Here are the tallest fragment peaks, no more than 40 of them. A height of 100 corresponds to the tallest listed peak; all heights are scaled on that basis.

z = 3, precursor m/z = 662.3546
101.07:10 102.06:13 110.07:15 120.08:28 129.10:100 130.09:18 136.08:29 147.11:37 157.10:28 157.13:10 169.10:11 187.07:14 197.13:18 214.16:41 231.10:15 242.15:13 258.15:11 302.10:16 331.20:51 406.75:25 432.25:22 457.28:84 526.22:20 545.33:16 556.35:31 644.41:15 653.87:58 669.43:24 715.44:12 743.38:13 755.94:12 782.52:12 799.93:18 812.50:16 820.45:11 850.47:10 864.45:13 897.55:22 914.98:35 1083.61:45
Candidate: GVTEILRDGECPAVITPSK
Est. probability: 0.99
Not ruled out: nothing close
Mods: none; Theoretical neutral mass: 1984.0299 Da; Mass error: +6.1 ppm; Backbone bonds with an ion: 11 of 18
Annotated peaks:
101.07 10 ?
102.06 13 Imm-E
110.07 15 ?
120.08 28 ?
129.10 100 a2
130.09 18 y1-NH3
136.08 29 ?
147.11 37 y1
157.10 28 b2
157.13 10 ?
169.10 11 internal PA
187.07 14 internal GE
197.13 18 ?
214.16 41 ?
231.10 15 internal TE
242.15 13 ?
258.15 11 b3
302.10 16 internal DGE
331.20 51 y3
406.75 25 y8(2+)
432.25 22 y4
457.28 84 ?
526.22 20 ?
545.33 16 y5
556.35 31 ?
644.41 15 y6
653.87 58 ?
669.43 24 ?
715.44 12 y7
743.38 13 y14(2+)
755.94 12 ?
782.52 12 ?
799.93 18 y15(2+)
812.50 16 y8
820.45 11 ?
850.47 10 ?
864.45 13 y16(2+)
897.55 22 ?
914.98 35 y17(2+)
1083.61 45 ?

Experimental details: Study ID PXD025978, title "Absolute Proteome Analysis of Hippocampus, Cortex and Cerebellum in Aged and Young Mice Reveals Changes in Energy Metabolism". Source species: Mus musculus. Sample details: strain: C57BL/10J; extract: SDS lysate, MED FASP LysC and trypsin digest. Peptides were generated by digestion with trypsin. Run on Q Exactive HF, fragmented with HCD.